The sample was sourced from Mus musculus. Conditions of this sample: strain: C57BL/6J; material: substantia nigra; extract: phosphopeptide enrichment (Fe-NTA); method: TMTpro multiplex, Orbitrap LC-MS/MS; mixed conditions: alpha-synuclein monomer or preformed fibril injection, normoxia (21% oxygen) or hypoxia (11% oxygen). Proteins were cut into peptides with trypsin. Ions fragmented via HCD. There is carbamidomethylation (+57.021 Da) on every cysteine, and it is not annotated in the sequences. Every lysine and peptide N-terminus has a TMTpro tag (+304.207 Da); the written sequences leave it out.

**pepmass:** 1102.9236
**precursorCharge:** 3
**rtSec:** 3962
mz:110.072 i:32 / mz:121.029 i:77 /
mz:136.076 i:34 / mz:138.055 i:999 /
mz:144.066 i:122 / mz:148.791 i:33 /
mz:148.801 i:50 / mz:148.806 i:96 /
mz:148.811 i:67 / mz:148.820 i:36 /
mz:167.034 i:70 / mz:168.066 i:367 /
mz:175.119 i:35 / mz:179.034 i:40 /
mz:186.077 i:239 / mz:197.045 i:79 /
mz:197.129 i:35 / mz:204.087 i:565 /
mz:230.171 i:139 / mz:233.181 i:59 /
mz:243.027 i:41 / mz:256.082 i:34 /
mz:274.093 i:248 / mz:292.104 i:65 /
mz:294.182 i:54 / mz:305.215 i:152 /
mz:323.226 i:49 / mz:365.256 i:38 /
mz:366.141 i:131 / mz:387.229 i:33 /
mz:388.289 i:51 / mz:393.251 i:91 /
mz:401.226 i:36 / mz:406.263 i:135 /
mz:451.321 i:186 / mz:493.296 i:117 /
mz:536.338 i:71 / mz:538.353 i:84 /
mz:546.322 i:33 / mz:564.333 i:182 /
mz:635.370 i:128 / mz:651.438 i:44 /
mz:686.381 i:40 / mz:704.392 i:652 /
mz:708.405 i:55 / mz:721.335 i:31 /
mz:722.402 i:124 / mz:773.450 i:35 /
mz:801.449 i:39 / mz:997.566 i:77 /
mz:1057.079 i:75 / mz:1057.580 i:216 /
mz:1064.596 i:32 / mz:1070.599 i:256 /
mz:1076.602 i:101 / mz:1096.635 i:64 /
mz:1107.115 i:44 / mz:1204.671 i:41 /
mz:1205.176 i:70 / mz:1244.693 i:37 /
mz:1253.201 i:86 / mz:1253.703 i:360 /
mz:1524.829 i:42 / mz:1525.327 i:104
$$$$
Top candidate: TSAAS[+79.9663]PPVVPSAEQPRPIVEEELSK
Estimated confidence: good, 90%
Runners-up: none found
Formula: C130[13C]14H239N32[15N]4O49P | Monoisotopic mass: 3305.7405 Da | Backbone bonds with an ion: 10 of 24 | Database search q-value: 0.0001 | Protein: Protein phosphatase inhibitor 2 (Ppp1r2, Q9DCL8) | Protein positions: 19-43
Annotated peaks: 294.182 [PPV internal] | 305.215 [whole tag] | 393.251 [PPVV internal] | 406.263 [b(1)+] | 451.321 [y(1)+] | 493.296 [b(2)+] | 536.338 [a(3)+] | 538.353 [y(2)+] | 546.322 [b(3)-H2O+] | 564.333 [b(3)+] | 635.370 [b(4)+] | 651.438 [y(3)+] | 704.392 [b(5)-H3PO4+] | 801.449 [b(6)-H3PO4+] | 997.566 [b(8)-H3PO4+] | 1057.079 [y(16)++] | 1096.635 [b(9)-H3PO4+] | 1204.671 [y(19)++] | 1205.176 [y(19)++ isotope] | 1244.693 [y(20)-NH3++] | 1253.201 [y(20)++]